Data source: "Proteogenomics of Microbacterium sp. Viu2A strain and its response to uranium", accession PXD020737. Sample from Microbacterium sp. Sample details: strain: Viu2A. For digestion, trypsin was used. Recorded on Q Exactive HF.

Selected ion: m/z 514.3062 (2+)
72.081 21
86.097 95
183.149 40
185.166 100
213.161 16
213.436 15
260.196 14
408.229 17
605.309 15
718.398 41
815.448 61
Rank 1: LVPLESELK
Posterior probability: 99%
Mods: none
Molecular formula: C47H82N10O15
Theoretical neutral mass: 1026.5961 Da
Intensity explained: 87%
Observed mass: 1026.598 Da
Assignments: 260.196 y2, 605.309 y5, 718.398 y6, 815.448 y7, 408.229 y7++, 213.161 b2, 185.166 a2, 72.081 imm(V), 86.097 imm(L/I)